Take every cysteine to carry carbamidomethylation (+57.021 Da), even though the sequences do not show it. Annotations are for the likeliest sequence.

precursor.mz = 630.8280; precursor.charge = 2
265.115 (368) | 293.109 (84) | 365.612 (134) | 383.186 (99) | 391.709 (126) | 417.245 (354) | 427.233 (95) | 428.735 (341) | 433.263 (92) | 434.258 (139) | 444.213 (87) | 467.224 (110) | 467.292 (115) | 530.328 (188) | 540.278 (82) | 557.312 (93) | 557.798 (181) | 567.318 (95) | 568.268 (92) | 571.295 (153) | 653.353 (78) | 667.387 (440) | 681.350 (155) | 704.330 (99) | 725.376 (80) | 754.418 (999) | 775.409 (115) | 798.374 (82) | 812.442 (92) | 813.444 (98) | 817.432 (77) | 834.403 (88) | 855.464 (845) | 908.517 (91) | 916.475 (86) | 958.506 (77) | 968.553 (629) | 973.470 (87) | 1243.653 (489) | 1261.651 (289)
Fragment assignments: 265.12 a2, 293.11 b2, 417.25 y3, 467.22 internal SHLE, 530.33 y4, 557.80 y9-NH3(2+), 667.39 y5, 754.42 y6, 855.46 y7, 968.55 y8
ID: EYLTSHLEIR [0.99]
Formula: C56H89N15O18
Bonds covered: 6 of 9
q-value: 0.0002
Source protein: Nck-associated protein 1 (Nckap1, P28660)
Species: Mus musculus

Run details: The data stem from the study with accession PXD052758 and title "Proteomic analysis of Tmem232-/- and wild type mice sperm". Material from Mus musculus was analysed. Digestion was done with trypsin. MS used: timsTOF Pro. The peak lists were processed by MaxQuant, which moves fragments of known charge to their 1+ m/z.